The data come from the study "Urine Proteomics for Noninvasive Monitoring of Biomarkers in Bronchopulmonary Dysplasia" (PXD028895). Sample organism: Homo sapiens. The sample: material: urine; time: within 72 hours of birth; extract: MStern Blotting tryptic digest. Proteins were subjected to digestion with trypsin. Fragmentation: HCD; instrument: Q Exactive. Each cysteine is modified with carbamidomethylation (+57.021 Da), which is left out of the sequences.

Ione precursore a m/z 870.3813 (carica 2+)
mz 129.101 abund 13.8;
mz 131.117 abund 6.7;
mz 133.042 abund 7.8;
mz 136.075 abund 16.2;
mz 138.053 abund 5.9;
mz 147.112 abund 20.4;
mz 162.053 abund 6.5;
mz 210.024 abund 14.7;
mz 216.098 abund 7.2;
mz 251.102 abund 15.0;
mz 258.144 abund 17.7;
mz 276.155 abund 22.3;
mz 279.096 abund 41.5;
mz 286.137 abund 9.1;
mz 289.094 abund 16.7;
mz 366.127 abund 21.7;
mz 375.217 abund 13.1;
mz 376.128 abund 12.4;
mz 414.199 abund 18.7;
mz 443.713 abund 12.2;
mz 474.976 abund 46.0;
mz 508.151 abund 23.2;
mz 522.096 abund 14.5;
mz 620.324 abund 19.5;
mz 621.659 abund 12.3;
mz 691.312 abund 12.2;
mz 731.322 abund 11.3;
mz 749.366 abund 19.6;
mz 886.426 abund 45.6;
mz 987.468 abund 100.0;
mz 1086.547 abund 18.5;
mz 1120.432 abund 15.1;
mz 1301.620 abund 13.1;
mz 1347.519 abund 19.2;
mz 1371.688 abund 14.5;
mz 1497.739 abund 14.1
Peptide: (fo)-SYSCQVTHEGSTVEK (prob. 0.60); else S(fo)YSCQVTHEGSTVEK (prob. 0.25)
The fragments leave the site open.
Measured neutral mass: 1738.748 Da
Peak assignments (top candidate):
y1+ 147.112
y2+ 276.155
y3+ 375.217
y6+ 620.324
y7+ 749.366
y8+ 886.426
y8++ 443.713
y9+ 987.468
y10+ 1086.547
y13++ 731.322
b2+ 279.096
b3+ 366.127
b9+ 1120.432
y1-H2O+ 129.101
y2-H2O+ 258.144
b4-H2O+ 508.151
b12-H2O+ 1347.519
a2+ 251.102
CQ internal 289.094
SCQ internal 376.128
Imm-C(cam) 133.042
Imm-Y 136.075